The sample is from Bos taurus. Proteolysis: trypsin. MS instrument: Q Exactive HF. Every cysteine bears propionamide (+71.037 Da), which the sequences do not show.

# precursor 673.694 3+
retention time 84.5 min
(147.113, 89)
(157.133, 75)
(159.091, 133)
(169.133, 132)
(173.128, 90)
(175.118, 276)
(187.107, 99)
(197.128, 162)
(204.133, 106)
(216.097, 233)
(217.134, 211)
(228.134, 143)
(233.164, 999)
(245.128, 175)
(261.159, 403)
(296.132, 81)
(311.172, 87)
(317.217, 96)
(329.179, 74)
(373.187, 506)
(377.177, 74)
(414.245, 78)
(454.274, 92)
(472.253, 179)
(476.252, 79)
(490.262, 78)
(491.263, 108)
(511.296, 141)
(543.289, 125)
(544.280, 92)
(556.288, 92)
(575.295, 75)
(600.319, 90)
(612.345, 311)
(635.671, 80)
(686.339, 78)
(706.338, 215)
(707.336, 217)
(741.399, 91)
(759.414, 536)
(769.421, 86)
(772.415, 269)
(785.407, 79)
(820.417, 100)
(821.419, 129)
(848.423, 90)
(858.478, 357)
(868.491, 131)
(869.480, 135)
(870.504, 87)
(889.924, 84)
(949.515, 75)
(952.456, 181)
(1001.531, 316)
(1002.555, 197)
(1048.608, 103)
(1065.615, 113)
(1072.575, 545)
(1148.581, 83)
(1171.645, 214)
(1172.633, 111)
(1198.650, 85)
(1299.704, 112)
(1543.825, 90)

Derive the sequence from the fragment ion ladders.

Precursor record: m/z 673.694 | charge 3+ | neutral mass 2018.060 Da.

Reading from the C-terminal end, the y series starts at water plus a proton (19.018):
y1 147.113: +128.095 = K
y2 204.133: +57.020 = G
y3 317.217: +113.084 = L/I
y4 454.274: +137.057 = H
y5 511.296: +57.022 = G
y6 612.345: +101.049 = T
y7 759.414: +147.069 = F
y8 858.478: +99.064 = V
y9 1001.531: +143.053 = E(+14.02)
y10 1072.575: +71.044 = A
y11 1171.645: +99.070 = V
y12 1299.704: +128.059 = Q
y14 1543.825: +244.121 = possibly F + P, or L/I + M
From: last y ion; to: whole peptide (MH+); difference: 475.24 = an unresolved gap

b series, read from the N-terminus, beginning at a proton (1.007):
b2 261.159: +260.152 = possibly F + L/I
b4 476.252: +215.093 = possibly N + T, or Q + S
b(n) 848.423: +372.171 = tentatively W + W

So far the sequence reads [gap 260.152][gap 215.093][gap 244.121]QVAE(me)VFTGHLGK, with masses in place of the unread parts. Leu and Ile weigh the same, so both are written L.

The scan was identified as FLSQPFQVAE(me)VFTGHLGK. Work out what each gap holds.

FL weighs 260.152, for the gap of 260.152.
SQ weighs 215.091, for the gap of 215.093.
PF weighs 244.121, for the gap of 244.121.
Its calculated mass is 2018.063 Da, and the precursor gives 2018.060.

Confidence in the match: 90%
Annotation: 147.113 (y1 +K) | 204.133 (y2 +G) | 317.217 (y3 +L) | 454.274 (y4 +H) | 511.296 (y5 +G) | 612.345 (y6 +T) | 759.414 (y7 +F) | 858.478 (y8 +V) | 1001.531 (y9 +E(me)) | 1072.575 (y10 +A) | 1171.645 (y11 +V) | 1299.704 (y12 +Q) | 1543.825 (y14 +PF) | 772.415 (y14^2+) | 261.159 (b2 +FL) | 476.252 (b4 +SQ) | 848.423 (b7 +PFQ) | 187.107 (y2-17) | 741.399 (y7-18) | 233.164 (a2) | 216.097 (int. SQ) | 217.134 (int. PF-28) | 228.134 (int. QV) | 245.128 (int. PF) | 296.132 (int. TGH) | 311.172 (int. LSQ-18) | 329.179 (int. LSQ) | 373.187 (int. QPF) | 472.253 (int. PFQV) | 543.289 (int. PFQVA)